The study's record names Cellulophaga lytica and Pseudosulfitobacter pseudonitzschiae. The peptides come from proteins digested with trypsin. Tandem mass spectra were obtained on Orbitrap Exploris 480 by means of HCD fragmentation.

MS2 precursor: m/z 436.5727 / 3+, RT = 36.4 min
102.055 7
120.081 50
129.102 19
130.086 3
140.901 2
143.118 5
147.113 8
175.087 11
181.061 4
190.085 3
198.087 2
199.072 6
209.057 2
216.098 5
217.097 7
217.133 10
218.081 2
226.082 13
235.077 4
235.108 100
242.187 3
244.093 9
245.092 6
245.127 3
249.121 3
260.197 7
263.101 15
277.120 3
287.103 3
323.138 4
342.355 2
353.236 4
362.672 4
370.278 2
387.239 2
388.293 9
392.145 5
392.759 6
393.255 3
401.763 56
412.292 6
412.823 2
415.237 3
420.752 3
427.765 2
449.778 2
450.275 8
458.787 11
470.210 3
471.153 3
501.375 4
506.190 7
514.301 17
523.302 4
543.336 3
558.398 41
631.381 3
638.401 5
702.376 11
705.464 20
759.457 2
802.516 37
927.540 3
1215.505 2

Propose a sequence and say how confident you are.
DFENPFGIKLK - 99%

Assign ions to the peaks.
235.108,a2
401.763,y7(2+)
120.081,F immonium
558.398,y5
802.516,y7
705.464,y6
129.102,y1-H2O
514.301,y9-H2O(2+)
263.101,b2
226.082,internal EN-H2O
458.787,y8(2+)
217.133,internal PF-CO
244.093,internal EN
388.293,y3
450.275,y8-NH3(2+)
147.113,y1
506.190,b4
260.197,y2
102.055,E immonium
412.292,internal GIKL
245.092,b2-H2O
392.145,b3
216.098,internal EN-CO
501.375,y4
353.236,y6(2+)
523.302,y9(2+)
130.086,y1-NH3
415.237,internal PFGI
277.120,internal FE
242.187,y2-H2O
245.127,internal PF
393.255,y7-NH3(2+)
249.121,internal FE-CO

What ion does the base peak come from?
The ion a2 gives the peak at m/z 235.108; it corresponds to the first 2 residues (DF), charge 1+, minus CO.